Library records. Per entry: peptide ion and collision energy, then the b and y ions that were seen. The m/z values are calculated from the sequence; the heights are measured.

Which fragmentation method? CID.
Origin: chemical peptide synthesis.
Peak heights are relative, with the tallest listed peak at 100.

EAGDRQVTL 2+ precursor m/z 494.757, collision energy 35
201.09 5 <b2+>; 233.15 100 <y2+>; 332.22 3 <y3+>; 373.14 3 <b4+>; 378.69 5 <b7++>; 394.72 5 <y7++>; 429.21 65 <b8++>; 430.24 5 <y8++>
460.28 3 <y4+>; 529.24 1 <b5+>; 616.38 8 <y5+>; 657.30 4 <b6+>; 731.40 3 <y6+>; 756.36 37 <b7+>; 788.43 14 <y7+>; 857.41 6 <b8+>
859.46 3 <y8+>

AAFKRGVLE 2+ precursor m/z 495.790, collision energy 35
143.08 2 <b2+>; 148.06 7 <y1+>; 209.63 5 <b4++>; 261.14 24 <y2+>; 290.15 4 <b3+>; 351.22 41 <y6++>; 360.21 2 <y3+>; 365.72 6 <b7++>
417.23 3 <y4+>; 418.24 2 <b4+>; 422.26 65 <b8++>; 424.75 100 <y7++>; 460.27 39 <y8++>; 573.34 20 <y5+>; 574.35 11 <b5+>; 631.37 3 <b6+>
701.43 59 <y6+>; 730.44 37 <b7+>; 843.52 16 <b8+>; 848.50 17 <y7+>

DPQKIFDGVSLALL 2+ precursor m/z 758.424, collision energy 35
245.19 6 <y2+>; 316.22 3 <y3+>; 341.15 2 <b3+>; 429.31 5 <y4+>; 469.24 12 <b4+>; 500.76 2 <b9++>; 516.34 30 <y5+>; 544.27 3 <b10++>
582.32 10 <b5+>; 600.82 11 <b11++>; 615.41 3 <y6+>; 636.34 77 <b12++>; 652.38 6 <y12++>; 672.43 7 <y7+>; 692.88 89 <b13++>; 700.91 13 <y13++>
729.39 17 <b6+>; 787.46 6 <y8+>; 844.42 15 <b7+>; 901.44 2 <b8+>; 934.52 12 <y9+>; 1000.51 100 <b9+>; 1047.61 5 <y10+>; 1087.54 8 <b10+>
1175.70 2 <y11+>; 1200.63 11 <b11+>; 1271.66 24 <b12+>; 1384.75 1 <b13+>

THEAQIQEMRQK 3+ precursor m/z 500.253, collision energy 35
239.11 23 <b2+>; 281.66 3 <y4++>; 340.67 2 <b6++>; 368.16 7 <b3+>; 410.21 3 <y6++>; 431.27 2 <y3+>; 439.19 2 <b4+>; 466.75 61 <y7++>
469.22 2 <b8++>; 530.78 3 <y8++>; 562.31 6 <y4+>; 566.30 27 <y9++>; 567.25 17 <b5+>; 612.79 5 <b10++>; 630.82 100 <y10++>; 676.82 7 <b11++>
680.34 5 <b6+>; 691.36 15 <y5+>; 699.35 4 <y11++>; 808.39 1 <b7+>; 819.41 6 <y6+>; 932.50 1 <y7+>; 937.44 2 <b8+>

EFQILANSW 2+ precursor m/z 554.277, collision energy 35
205.10 56 <y1+>; 292.13 32 <y2+>; 405.18 16 <b3+>; 406.17 64 <y3+>; 477.21 96 <y4+>; 518.26 36 <b4+>; 590.29 36 <y5+>; 631.34 100 <b5+>
702.38 100 <b6+>; 703.38 56 <y6+>; 816.43 24 <b7+>; 831.44 8 <y7+>; 903.46 60 <b8+>; 978.50 44 <y8+>

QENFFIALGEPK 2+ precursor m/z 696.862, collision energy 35
244.17 17 <y2+>; 258.11 7 <b2+>; 364.22 1 <y7++>; 372.15 3 <b3+>; 373.21 12 <y3+>; 430.23 40 <y4+>; 437.76 4 <y8++>; 511.29 7 <y9++>
519.22 8 <b4+>; 543.31 36 <y5+>; 568.31 8 <y10++>; 614.35 100 <y6+>; 632.83 37 <y11++>; 666.29 23 <b5+>; 727.43 45 <y7+>; 779.37 10 <b6+>
850.41 8 <b7+>; 874.50 60 <y8+>; 963.49 11 <b8+>; 1020.51 7 <b9+>; 1021.57 19 <y9+>; 1135.61 29 <y10+>; 1149.56 16 <b10+>; 1246.61 7 <b11+>
1264.66 9 <y11+>

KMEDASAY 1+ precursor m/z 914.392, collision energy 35
389.19 6 <b3+>; 504.21 30 <b4+>; 575.25 23 <b5+>; 655.26 3 <y6+>; 662.28 25 <b6+>; 733.32 100 <b7+>; 786.30 5 <y7+>

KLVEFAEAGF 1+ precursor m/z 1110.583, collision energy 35
470.30 3 <b4+>; 617.37 6 <b5+>; 641.29 2 <y6+>; 688.40 18 <b6+>; 770.34 3 <y7+>; 817.45 43 <b7+>; 869.40 2 <y8+>; 888.48 100 <b8+>
945.50 42 <b9+>; 982.49 4 <y9+>

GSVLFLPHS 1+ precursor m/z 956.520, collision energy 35
340.16 100 <y3+>; 357.21 2 <b4+>; 453.25 17 <y4+>; 504.28 10 <b5+>; 600.31 18 <y5+>; 617.37 20 <b6+>; 713.40 13 <y6+>; 714.42 6 <b7+>
812.47 5 <y7+>; 851.48 56 <b8+>

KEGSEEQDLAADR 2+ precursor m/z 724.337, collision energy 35
258.14 4 <b2+>; 290.15 5 <y2+>; 315.17 1 <b3+>; 361.18 13 <y3+>; 402.20 2 <b4+>; 432.22 27 <y4+>; 531.24 9 <b5+>; 545.30 100 <y5+>
595.77 1 <y11++>; 660.33 48 <y6+>; 788.34 41 <b7+>; 903.37 70 <b8+>; 917.43 45 <y8+>; 1016.45 12 <b9+>; 1046.47 18 <y9+>; 1087.49 9 <b10+>
1133.51 12 <y10+>; 1158.53 7 <b11+>; 1190.53 81 <y11+>; 1273.55 31 <b12+>; 1319.57 52 <y12+>

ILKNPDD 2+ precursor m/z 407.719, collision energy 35
134.04 1 <y1+>; 227.18 31 <b2+>; 341.20 19 <b6++>; 346.12 2 <y3+>; 351.18 2 <y6++>; 460.17 3 <y4+>; 469.31 2 <b4+>; 588.26 100 <y5+>
681.39 4 <b6+>; 701.35 17 <y6+>

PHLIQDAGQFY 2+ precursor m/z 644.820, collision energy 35
182.08 1 <y1+>; 329.15 45 <y2+>; 348.20 3 <b3+>; 388.21 2 <b7++>; 457.21 1 <y3+>; 461.29 5 <b4+>; 480.75 16 <b9++>; 514.23 4 <y4+>
554.28 100 <b10++>; 585.27 4 <y5+>; 589.35 12 <b5+>; 700.29 5 <y6+>; 704.37 8 <b6+>; 775.41 13 <b7+>; 828.35 3 <y7+>; 832.43 7 <b8+>
941.44 1 <y8+>; 960.49 80 <b9+>; 1107.56 15 <b10+>